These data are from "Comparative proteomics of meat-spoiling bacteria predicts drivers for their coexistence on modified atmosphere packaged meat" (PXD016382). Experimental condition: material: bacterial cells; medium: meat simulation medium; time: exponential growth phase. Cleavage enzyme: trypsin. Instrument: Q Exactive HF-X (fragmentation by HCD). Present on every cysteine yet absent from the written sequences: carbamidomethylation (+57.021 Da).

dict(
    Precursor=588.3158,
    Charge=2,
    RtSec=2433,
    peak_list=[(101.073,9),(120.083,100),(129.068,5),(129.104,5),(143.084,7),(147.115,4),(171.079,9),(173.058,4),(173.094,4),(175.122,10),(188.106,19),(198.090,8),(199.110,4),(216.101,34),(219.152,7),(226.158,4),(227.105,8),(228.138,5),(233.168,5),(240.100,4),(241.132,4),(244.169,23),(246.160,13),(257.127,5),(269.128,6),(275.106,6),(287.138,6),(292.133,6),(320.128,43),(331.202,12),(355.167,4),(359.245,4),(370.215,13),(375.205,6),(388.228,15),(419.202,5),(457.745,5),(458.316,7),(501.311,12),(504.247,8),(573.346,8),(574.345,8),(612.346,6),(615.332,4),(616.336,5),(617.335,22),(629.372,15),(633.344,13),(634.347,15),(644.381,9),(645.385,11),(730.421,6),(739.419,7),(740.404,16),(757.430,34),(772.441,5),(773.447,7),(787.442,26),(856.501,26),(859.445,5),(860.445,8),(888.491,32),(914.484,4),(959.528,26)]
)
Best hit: DGFVQQIGSPK
Assignment confidence: 0.99
Runners-up: none close
Modified residues: none
Molecular formula: C52H82N14O17
Intensity explained: 48%
Bond coverage: 9 of 10
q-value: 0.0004
Neutral mass: 1174.617 Da
Stretches of unproven order: D1-G2
Peak identities: 101.07 immonium Q | 120.08 immonium F | 129.10 y(1)-H2O | 147.12 y(1) | 173.06 b(2) | 226.16 y(2)-H2O | 228.14 internal-VQ | 244.17 y(2) | 257.13 internal-QQ | 292.13 a(3) | 320.13 b(3) | 331.20 y(3) | 370.22 y(4)-H2O | 375.21 internal-FVQ | 388.23 y(4) | 419.20 b(4) | 501.31 y(5) | 612.35 y(6)-NH3 | 629.37 y(6) | 739.42 y(7)-H2O | 740.40 y(7)-NH3 | 757.43 y(7) | 856.50 y(8)
Further peaks fit a co-eluting peptide: FRDLTPEQQADVIAR [z=3] - 175.12 y(1) | 246.16 y(2) | 359.25 y(3) | 458.32 y(4) | 573.35 y(5) | 633.34 b(5) | 644.38 y(6) | 772.44 y(7) | 859.45 b(7)